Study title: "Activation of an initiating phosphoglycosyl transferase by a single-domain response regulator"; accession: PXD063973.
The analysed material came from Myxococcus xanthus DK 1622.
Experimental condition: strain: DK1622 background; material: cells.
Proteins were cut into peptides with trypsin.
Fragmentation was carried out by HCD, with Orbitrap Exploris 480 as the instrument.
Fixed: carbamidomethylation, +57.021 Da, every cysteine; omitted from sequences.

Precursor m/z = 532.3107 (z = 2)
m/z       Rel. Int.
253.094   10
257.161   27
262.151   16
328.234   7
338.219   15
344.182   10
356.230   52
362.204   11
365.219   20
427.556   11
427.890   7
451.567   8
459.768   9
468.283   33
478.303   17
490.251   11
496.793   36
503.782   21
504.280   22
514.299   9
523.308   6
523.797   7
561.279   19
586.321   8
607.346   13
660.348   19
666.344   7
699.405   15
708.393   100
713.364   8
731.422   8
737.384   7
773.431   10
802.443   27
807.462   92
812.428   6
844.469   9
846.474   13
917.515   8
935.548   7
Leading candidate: AGKVTELFAK
Confidence in the match: confident
Lower-ranked matches: none found
Modified residues: none
Chemical formula: C49H82N12O14
Monoisotopic mass: 1062.6073 Da
Error: -0.5 ppm
Share of listed intensity explained: 67%
Cleavages seen: 9 of 9
Source protein: Biotin/lipoic acid binding domain protein (MXAN_1110, Q1DDA3)
Precursor neutral mass: 1062.607 Da
Annotated peaks:
257.161  b3
328.234  a4
338.219  b4-18
344.182  TEL internal
356.230  b4
365.219  y3
459.768  y8-17^2+
468.283  y8^2+
478.303  y4
496.793  y9^2+
523.308  precursor-18^2+
523.797  precursor-17^2+
586.321  b6
607.346  y5
699.405  b7
708.393  y6
807.462  y7
846.474  b8
917.515  b9
935.548  y8
Probably co-isolated: KAAAAVHPNPGHEALVAWER (4+, m/z 531.78): y4 561.279, y5 660.348, y6 773.431, y7 844.469